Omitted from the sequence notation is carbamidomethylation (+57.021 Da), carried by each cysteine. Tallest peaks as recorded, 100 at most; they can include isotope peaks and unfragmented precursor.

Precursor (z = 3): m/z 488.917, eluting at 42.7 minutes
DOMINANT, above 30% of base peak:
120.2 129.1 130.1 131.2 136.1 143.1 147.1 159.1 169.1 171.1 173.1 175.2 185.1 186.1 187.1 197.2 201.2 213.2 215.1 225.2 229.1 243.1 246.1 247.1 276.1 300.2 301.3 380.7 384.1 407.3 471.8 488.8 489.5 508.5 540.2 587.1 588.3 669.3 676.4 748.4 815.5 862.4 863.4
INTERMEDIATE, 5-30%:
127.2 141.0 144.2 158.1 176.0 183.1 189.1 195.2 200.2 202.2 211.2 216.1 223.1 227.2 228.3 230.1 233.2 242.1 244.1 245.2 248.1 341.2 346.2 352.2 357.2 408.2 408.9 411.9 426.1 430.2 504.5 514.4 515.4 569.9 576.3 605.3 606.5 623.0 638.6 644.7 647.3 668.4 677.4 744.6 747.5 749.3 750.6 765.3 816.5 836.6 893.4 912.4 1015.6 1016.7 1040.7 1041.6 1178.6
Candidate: TGQYSIFKEYTK
Chance of being right: 0.99
PTMs: none
Monoisotopic mass: 1463.7296 Da
Backbone bonds with an ion: 7 of 11
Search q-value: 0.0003
Order not fixed by the main ion series: T1-G2, S5-I6, E9-T11
Explained peaks: 120.2 Imm-F, 129.1 y1-H2O, 131.2 a2, 136.1 Imm-Y, 141.0 b2-H2O, 147.1 y1, 159.1 b2, 508.5 y8^2, 540.2 y4, 668.4 y5, 815.5 y6, 816.5 y6 M+1, 1015.6 y8, 1178.6 y9

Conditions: Taxonomy: Mycolicibacterium smegmatis. Protease used: trypsin. For these measurements the instrument was Orbitrap Fusion. Fragment masses are of low resolution, good to about 0.5 m/z.